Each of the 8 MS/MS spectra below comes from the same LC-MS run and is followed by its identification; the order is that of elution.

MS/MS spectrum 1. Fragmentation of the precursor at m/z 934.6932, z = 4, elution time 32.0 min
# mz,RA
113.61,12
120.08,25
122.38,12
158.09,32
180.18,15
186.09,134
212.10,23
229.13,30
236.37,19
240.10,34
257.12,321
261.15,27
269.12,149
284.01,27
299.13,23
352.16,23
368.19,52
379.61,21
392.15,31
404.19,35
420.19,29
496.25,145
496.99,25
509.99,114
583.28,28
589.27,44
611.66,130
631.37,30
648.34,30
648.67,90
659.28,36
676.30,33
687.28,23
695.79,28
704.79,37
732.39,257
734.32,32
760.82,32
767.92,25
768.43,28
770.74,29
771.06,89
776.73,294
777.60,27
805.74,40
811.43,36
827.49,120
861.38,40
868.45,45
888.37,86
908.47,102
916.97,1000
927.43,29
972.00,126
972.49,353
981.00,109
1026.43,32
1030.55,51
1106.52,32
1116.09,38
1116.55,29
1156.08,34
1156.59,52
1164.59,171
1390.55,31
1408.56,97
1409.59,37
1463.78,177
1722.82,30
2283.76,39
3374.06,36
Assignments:
ion	m/z
F immonium	120.08
a2	158.09
b2	186.09
a3	229.13
b3-17	240.10
b3	257.12
internal PGN	269.12
internal NSP	299.13
internal PGNV	368.19
b4	404.19
internal FGQS	420.19
internal PGNVQ	496.25
b6	589.27
y17^3+	611.66
y11-17^2+	631.37
b7-17	659.28
b7	676.30
y22^3+	776.73
y23^3+	805.74
b10	861.38
y16^2+	868.45
y17-17^2+	908.47
y17^2+	916.97
y18-18^2+	972.00
y18-17^2+	972.49
y18^2+	981.00
y19^2+	1030.55
y21^2+	1116.09
y22-17^2+	1156.08
y22^2+	1164.59
b16-18	1390.55
b16	1408.56
Putative peptide: NAAFGQSGGAGSDSNSPGNVQPN[Deamidated]SAPSVESHPVLEKLK
How sure: 0.90

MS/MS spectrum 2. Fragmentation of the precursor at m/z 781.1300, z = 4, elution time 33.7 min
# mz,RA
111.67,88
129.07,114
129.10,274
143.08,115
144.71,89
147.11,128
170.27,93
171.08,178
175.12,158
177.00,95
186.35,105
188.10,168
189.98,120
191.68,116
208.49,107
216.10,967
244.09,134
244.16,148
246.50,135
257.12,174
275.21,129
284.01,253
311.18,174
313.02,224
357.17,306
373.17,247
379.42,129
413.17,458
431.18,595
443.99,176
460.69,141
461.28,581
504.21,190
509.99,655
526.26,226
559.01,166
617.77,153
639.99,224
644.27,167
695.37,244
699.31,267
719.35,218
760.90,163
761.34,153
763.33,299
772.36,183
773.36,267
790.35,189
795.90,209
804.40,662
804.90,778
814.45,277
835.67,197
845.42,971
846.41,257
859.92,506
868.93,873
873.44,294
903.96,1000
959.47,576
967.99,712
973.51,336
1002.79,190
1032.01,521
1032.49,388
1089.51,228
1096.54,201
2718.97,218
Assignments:
ion	m/z
y1-18	129.10
y1	147.11
a2	188.10
b2	216.10
internal QQ	257.12
y2	275.21
b4-18	413.17
b4	431.18
y3	461.28
b5-18	526.26
y12^2+	695.37
y13^2+	760.90
b7	772.36
b7 M+1	773.36
y14-17^2+	795.90
y14^2+	804.40
y14^2+ M+1	804.90
y7	845.42
y15-17^2+	859.92
y16^2+	903.96
y17-17^2+	959.47
y17^2+	967.99
y8	973.51
y18^2+	1032.01
Putative peptide: NTNTINNGTQQQAQSMTTTIKPGDDWKK at M+1
How sure: 0.90

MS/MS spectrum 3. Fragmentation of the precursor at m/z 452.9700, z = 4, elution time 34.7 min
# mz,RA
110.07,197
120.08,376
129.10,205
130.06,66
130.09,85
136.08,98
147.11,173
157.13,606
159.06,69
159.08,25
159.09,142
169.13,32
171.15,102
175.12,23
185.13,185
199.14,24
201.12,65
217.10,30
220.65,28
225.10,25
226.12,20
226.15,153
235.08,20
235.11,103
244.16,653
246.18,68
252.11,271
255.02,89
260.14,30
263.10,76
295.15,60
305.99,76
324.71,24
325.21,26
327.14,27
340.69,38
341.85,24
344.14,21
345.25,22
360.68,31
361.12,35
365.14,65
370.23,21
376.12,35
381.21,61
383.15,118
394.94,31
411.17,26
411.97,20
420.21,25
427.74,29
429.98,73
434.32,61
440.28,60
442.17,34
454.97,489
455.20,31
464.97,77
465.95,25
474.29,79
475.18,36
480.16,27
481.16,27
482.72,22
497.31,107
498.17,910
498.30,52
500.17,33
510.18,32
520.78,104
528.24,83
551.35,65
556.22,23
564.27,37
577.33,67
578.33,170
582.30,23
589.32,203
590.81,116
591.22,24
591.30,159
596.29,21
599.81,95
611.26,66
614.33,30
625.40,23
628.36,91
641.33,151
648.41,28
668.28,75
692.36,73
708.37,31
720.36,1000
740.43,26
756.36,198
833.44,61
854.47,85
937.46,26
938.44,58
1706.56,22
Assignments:
ion	m/z
H immonium	110.07
y1-18	129.10
y1-17	130.09
y1	147.11
W immonium	159.09
y4^2+	220.65
y2-18	226.15
b2-17	235.08
y2	244.16
b2	252.11
internal NMD	361.12
b3-18	365.14
y7^2+	370.23
b3	383.15
y8^2+	427.74
y4	440.28
b4-18	480.16
b4-17	481.16
y5	497.31
b4	498.17
y9^2+	520.78
y11-18^2+	590.81
y11-17^2+	591.30
y11^2+	599.81
b5	611.26
y6	625.40
b6	668.28
y8	854.47
Putative peptide: HNMDIGTWDNKGPVPK
How sure: 0.90

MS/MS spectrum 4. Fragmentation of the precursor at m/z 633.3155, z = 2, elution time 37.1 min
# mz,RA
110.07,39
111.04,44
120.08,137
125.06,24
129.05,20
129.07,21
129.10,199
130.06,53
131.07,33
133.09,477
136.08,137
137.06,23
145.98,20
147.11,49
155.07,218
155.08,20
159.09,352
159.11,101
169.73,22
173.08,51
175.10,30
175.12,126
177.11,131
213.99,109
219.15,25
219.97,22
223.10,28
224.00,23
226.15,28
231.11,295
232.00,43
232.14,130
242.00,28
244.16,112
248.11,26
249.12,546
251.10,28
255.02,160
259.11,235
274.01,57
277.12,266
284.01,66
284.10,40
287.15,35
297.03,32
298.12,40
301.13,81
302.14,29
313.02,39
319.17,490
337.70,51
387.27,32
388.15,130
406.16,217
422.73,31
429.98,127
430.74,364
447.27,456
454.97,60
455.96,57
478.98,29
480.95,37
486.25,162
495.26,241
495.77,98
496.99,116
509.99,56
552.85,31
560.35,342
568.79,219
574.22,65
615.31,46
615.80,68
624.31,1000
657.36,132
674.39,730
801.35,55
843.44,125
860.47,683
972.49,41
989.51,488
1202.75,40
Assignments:
ion	m/z
F immonium	120.08
W immonium	159.09
y1	175.12
y2	232.14
a2	249.12
b2-18	259.11
b2	277.12
y3	319.17
y6^2+	337.70
b3-18	388.15
b3	406.16
y7^2+	430.74
y4	447.27
y8-18^2+	486.25
y8^2+	495.26
y5	560.35
y9^2+	568.79
b4-18	574.22
p-18^2+	624.31
y6-17	657.36
y6	674.39
b6-18	801.35
y7-17	843.44
y7	860.47
y8-17	972.49
y8	989.51
Putative peptide: EFEWNLKSGR
How sure: 0.99

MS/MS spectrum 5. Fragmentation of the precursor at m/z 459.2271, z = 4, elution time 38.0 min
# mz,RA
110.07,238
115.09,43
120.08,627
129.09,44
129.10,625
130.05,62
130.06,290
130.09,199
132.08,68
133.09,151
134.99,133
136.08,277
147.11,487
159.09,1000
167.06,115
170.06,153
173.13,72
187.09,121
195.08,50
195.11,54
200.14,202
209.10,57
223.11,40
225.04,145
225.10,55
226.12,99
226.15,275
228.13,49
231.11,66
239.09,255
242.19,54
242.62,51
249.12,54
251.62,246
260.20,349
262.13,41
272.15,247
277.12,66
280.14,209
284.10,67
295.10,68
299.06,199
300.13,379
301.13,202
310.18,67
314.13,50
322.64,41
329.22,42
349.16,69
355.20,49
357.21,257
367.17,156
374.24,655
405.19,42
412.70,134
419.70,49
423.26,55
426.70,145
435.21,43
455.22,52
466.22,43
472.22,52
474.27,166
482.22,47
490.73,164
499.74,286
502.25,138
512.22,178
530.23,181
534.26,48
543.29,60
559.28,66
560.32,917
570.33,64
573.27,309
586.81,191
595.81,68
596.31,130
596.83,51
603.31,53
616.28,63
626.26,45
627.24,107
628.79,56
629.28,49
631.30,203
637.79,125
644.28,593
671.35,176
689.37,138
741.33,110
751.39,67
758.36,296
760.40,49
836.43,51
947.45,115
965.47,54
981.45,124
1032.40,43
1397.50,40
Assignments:
ion	m/z
H immonium	110.07
a2	115.09
F immonium	120.08
y1-18	129.10
y1-17	130.09
Y immonium	136.08
y1	147.11
W immonium	159.09
internal NL-28	200.14
internal AH	209.10
internal HS	225.10
internal PK	226.15
internal NL	228.13
y2-18	242.19
internal EF-28	249.12
y2	260.20
b3-18	262.13
y4-17^2+	272.15
internal EF	277.12
b3	280.14
internal WN	301.13
b6-17^2+	314.13
b6^2+	322.64
b4-18	349.16
internal PKE	355.20
y3-17	357.21
b4	367.17
y3	374.24
b8-17^2+	426.70
b8^2+	435.21
b9-18^2+	490.73
b9^2+	499.74
b5-18	512.22
b5	530.23
internal KEFE	534.26
y4-17	543.29
y4	560.32
b10^2+	573.27
y9-18^2+	586.81
y9^2+	595.81
a6	616.28
b6-18	626.26
b6-17	627.24
b11-18^2+	628.79
b11-17^2+	629.28
b11^2+	637.79
b6	644.28
y5-18	671.35
y5	689.37
b7	741.33
y6	836.43
y7-18	947.45
y7	965.47
b9-17	981.45
Putative peptide: AAHSYNPKEFEWNLK
How sure: 0.99

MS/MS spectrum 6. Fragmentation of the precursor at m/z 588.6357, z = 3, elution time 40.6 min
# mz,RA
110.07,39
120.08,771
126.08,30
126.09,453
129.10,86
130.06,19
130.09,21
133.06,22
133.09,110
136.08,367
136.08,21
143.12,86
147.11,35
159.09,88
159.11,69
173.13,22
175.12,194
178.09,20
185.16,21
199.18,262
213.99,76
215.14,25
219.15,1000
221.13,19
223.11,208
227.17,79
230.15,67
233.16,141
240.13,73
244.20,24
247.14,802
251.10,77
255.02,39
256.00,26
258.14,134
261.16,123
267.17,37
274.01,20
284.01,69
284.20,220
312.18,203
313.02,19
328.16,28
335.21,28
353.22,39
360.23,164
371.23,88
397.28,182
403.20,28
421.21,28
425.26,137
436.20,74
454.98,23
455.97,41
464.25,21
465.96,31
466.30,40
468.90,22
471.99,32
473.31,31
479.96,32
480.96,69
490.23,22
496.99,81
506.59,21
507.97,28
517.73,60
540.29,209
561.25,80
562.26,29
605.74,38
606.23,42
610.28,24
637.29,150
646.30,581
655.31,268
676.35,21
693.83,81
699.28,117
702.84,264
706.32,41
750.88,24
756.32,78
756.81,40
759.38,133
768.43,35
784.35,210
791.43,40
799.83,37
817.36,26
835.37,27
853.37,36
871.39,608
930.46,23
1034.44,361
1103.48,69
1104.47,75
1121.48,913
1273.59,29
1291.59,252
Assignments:
ion	m/z
H immonium	110.07
F immonium	120.08
K(ac)-17 immonium	126.09
Y immonium	136.08
K(ac) immonium	143.12
y1	175.12
internal II-28	199.18
a2	219.15
internal SY-28	223.11
internal II	227.17
internal K[Acetyl]S-28	230.15
internal FI-28	233.16
internal K[Acetyl]S-18	240.13
b2	247.14
internal SY	251.10
internal K[Acetyl]S	258.14
internal FI	261.16
internal IK[Acetyl]	284.20
y2	312.18
y5^2+	328.16
internal IK[Acetyl]S-18	353.22
b3	360.23
internal IK[Acetyl]S	371.23
internal IIK[Acetyl]	397.28
internal K[Acetyl]SY-18	403.20
internal K[Acetyl]SY	421.21
y3	425.26
y7^2+	436.20
y11^3+	468.90
b4	473.31
y8^2+	517.73
y4	540.29
y9^2+	561.25
y10-18^2+	637.29
y10^2+	646.30
y5	655.31
y11-18^2+	693.83
y11^2+	702.84
y12^2+	759.38
y6	784.35
y7-18	853.37
y7	871.39
y8	1034.44
y9-18	1103.48
y9-18 M+1	1104.47
y9	1121.48
y10-18	1273.59
y10	1291.59
Putative peptide: VFIIK[Acetyl]SYSEDDIHR
How sure: 0.99

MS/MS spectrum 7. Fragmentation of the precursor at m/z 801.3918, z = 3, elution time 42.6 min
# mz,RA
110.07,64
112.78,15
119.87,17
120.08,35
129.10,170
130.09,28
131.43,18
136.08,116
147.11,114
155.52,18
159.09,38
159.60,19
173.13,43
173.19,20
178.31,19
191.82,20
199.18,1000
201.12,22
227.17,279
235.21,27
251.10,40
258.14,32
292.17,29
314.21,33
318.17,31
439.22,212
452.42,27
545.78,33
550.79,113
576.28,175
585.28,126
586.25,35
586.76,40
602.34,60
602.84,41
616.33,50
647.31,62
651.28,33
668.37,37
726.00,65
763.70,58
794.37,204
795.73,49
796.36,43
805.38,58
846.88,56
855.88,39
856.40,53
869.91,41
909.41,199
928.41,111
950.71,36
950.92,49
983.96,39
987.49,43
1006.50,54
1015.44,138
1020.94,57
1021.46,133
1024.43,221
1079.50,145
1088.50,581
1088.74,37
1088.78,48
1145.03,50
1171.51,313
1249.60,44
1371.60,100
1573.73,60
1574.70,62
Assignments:
ion	m/z
H immonium	110.07
F immonium	120.08
y1-18	129.10
y1-17	130.09
Y immonium	136.08
y1	147.11
internal IS-28	173.13
a2	199.18
internal IS	201.12
b2	227.17
internal SY	251.10
y2-18	258.14
b3	314.21
y3	439.22
b10-18^2+	550.79
y4	576.28
y9^2+	586.25
y9^2+ M+1	586.76
b11^2+	616.33
y5	647.31
y18^3+	726.00
y19^3+	763.70
y6	794.37
y14-18^2+	846.88
y14^2+	855.88
b15-17^2+	869.91
y7	909.41
y8	1024.43
y18-18^2+	1079.50
y18^2+	1088.50
y19^2+	1145.03
y9	1171.51
y11	1371.60
y13	1573.73
Putative peptide: IISSYKHTTSIFDDFAHYEK
How sure: 0.99

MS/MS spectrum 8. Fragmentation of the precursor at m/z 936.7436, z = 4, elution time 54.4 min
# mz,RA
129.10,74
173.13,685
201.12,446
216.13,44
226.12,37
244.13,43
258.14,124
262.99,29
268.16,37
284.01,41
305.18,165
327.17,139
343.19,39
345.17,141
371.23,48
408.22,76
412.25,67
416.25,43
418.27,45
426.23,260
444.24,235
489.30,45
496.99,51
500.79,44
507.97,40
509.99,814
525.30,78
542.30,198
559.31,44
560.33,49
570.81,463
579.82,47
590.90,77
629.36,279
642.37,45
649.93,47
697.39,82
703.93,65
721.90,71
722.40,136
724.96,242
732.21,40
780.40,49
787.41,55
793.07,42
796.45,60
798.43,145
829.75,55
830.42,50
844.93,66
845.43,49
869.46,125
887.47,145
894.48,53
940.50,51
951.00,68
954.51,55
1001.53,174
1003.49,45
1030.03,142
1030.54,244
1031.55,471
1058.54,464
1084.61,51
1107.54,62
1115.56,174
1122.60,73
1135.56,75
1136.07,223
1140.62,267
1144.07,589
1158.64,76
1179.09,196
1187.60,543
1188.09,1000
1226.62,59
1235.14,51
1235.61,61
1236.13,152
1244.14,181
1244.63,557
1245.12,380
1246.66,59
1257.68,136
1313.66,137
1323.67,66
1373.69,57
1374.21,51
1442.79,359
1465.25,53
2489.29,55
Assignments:
ion	m/z
y1-18	129.10
a2	173.13
b2	201.12
y2-18	216.13
internal VGS-18	226.12
internal VGS	244.13
b3	258.14
y3	305.18
b4-18	327.17
internal VGSV	343.19
b4	345.17
internal SVAL	371.23
y8-18^2+	408.22
internal PVSK	412.25
a5	416.25
y4	418.27
b5-18	426.23
b5	444.24
y5	489.30
b6-18	525.30
y6	560.33
y14^2+	721.90
y15^2+	787.41
b9-18	798.43
y25^3+	829.75
b10-18	869.46
b10	887.47
y18^2+	951.00
y19^2+	1001.53
y20^2+	1030.03
y20^2+ M+1	1030.54
y10	1031.55
y21^2+	1058.54
y22^2+	1115.56
y23-17^2+	1135.56
b13-18	1140.62
y23^2+	1144.07
b13	1158.64
y24-17^2+	1179.09
y24^2+	1187.60
y25-18^2+	1235.14
y25-17^2+	1235.61
y25^2+	1244.14
y12	1246.66
b14	1257.68
y27-17^2+	1313.66
y14	1442.79
Putative peptide: TVGSVVSSVALTGVLSGNGGTNVNMPVSKPTSWAAIASK
How sure: 0.99

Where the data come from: The sample analysed here came from Homo sapiens. The protease used was trypsin. Tandem mass spectra were obtained by HCD.